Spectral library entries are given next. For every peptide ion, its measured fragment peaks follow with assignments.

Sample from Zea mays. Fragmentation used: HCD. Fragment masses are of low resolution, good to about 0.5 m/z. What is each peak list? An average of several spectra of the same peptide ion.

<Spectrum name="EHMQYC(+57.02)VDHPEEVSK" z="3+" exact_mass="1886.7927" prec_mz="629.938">
<mzs>148.19 239.22 253.13 328.21 345.30 357.26 361.30 371.27 375.24 380.22 397.29 398.24 455.32 456.35 462.42 484.36 560.36 587.36 591.49 613.45 682.12 688.47 689.43 758.43 760.69 786.39 808.53 825.51 849.43 867.43 940.51 1030.48 1031.44 1039.61 1045.47 1071.49 1199.62 1362.68</mzs>
<intensities>4.80 9.57 9.81 9.85 15.61 15.71 25.27 15.70 7.53 40.10 13.85 37.29 24.28 21.13 17.77 24.75 7.48 95.83 20.16 29.40 33.38 100.00 43.66 8.20 8.88 9.97 4.37 26.42 11.16 8.16 22.95 10.35 5.91 15.63 11.40 4.31 15.74 16.83</intensities>
<assignment>"" "a2" "" "" "" "" "" "" "" "b3-H2O" "" "b3" "y11+++" "" "y4" "" "" "y14+++" "y5 or y10-H2O++" "" "y11++" "y6" "" "" "" "" "y7-NH3" "y7" "b6" "" "y8" "" "" "y9" "b8-H2O" "" "y10" "y11"</assignment>
</Spectrum>
Estimated confidence: 99%

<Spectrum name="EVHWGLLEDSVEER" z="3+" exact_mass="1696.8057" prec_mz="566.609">
<mzs>129.26 145.12 147.13 159.13 175.16 187.11 201.15 207.16 227.16 304.26 348.20 359.28 366.24 367.20 415.30 433.24 434.25 532.33 543.48 552.36 591.35 609.36 619.41 620.39 630.36 631.42 694.55 704.42 716.42 722.44 723.44 734.41 735.37 743.57 817.55 835.52 845.48 858.57 863.46 864.46</mzs>
<intensities>15.95 11.40 11.39 24.33 40.23 13.01 12.38 39.72 18.15 48.07 17.82 12.61 24.65 16.35 12.72 81.05 12.62 45.43 20.24 11.51 33.54 36.52 77.54 14.93 12.74 11.95 22.69 30.81 11.86 78.81 21.78 100.00 19.75 15.20 13.50 29.96 33.94 20.03 57.08 15.41</intensities>
<assignment>"" "" "" "imm W" "y1" "" "a2" "" "" "y2" "b3-H2O" "" "b3" "" "y3-H2O" "y3" "y3 isotope" "y4" "" "b4" "b5-H2O" "b5" "y5" "y5 isotope" "" "" "" "b6-H2O" "y6-H2O" "b6" "b6 isotope" "y6" "" "" "b7-H2O" "b7" "" "" "y7" "y7 isotope"</assignment>
</Spectrum>
Estimated confidence: 99%

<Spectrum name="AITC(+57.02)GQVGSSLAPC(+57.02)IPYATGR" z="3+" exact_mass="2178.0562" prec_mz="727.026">
<mzs>129.30 136.04 157.15 167.14 175.17 185.16 201.24 230.15 233.16 258.15 280.23 332.52 333.28 343.27 346.27 371.26 404.30 447.20 517.97 567.37 631.38 647.40 664.47 665.47 666.43 730.44 777.54 778.48 856.58 910.68 925.50 937.54 938.56 943.53 944.59 961.52 1034.61 1035.60 1036.60 1105.65</mzs>
<intensities>6.57 7.68 11.52 4.88 5.83 8.77 5.19 9.42 6.32 32.03 5.45 7.37 5.52 6.76 5.59 12.13 7.30 5.18 21.06 8.94 8.04 6.67 100.00 23.93 5.29 10.77 17.64 6.34 5.10 7.35 7.99 13.33 5.97 14.98 6.65 6.70 95.61 35.82 9.89 10.16</intensities>
<assignment>"" "imm Y" "y1-H2O or a2" "" "y1" "b2" "" "" "" "a3" "" "" "" "" "" "" "y4" "" "y9++" "y5" "b6" "y6-NH3" "y6" "y6 isotope" "" "b7" "y7" "y7 isotope" "b9-H2O" "" "" "y8" "" "b10-H2O" "b10-H2O isotope" "b10" "y9" "y9 isotope" "" "y10"</assignment>
</Spectrum>
Estimated confidence: 99%

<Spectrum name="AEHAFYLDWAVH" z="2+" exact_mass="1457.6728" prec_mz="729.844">
<mzs>110.22 120.21 129.14 130.08 136.18 156.01 159.04 166.02 175.12 209.04 215.08 255.04 302.10 320.10 326.07 338.07 356.18 357.14 373.06 409.13 432.15 512.23 513.24 528.14 556.18 629.66 630.33 712.38 719.29 750.04 832.39 873.45 903.42 947.38 1004.47 1050.45 1121.53 1133.46 1204.50 1205.57</mzs>
<intensities>35.94 15.92 10.53 11.32 12.16 100.00 13.57 13.34 10.46 21.31 8.22 28.76 9.95 21.02 9.62 58.20 8.30 9.65 9.39 30.83 13.87 14.51 8.53 9.76 17.64 13.53 9.89 10.20 13.64 11.76 9.72 10.25 13.76 15.93 8.73 15.06 13.39 8.96 11.27 8.94</intensities>
<assignment>"imm H" "" "" "" "imm Y" "y1" "imm W" "" "" "" "" "y2" "" "b3-H2O" "y3" "b3" "" "" "" "b4" "" "y4" "" "a5" "b5" "y10++" "" "" "b6" "" "b7" "" "y7" "b8" "" "y8" "y9" "b9" "b10" "b10 isotope"</assignment>
</Spectrum>
Estimated confidence: 99%

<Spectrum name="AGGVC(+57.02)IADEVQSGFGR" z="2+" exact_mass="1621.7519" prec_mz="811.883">
<mzs>285.20 317.22 346.19 353.24 374.20 523.38 558.36 634.42 651.41 750.50 879.53 880.50 896.52 994.55 995.57 1065.56 1066.56 1160.61 1178.66 1179.65 1307.65 1338.69 1339.70</mzs>
<intensities>15.10 8.22 9.52 7.23 5.11 19.64 6.18 6.13 21.52 22.83 30.69 12.88 8.10 45.43 20.14 100.00 47.00 8.87 34.01 19.34 8.44 33.47 20.58</intensities>
<assignment>"b4" "" "" "" "" "y5" "b6" "y6-NH3" "y6" "y7" "y8" "y8 isotope" "" "y9" "y9 isotope" "y10" "y10 isotope" "y11-H2O" "y11" "y11 isotope" "" "y12" "y12 isotope"</assignment>
</Spectrum>
Estimated confidence: 99%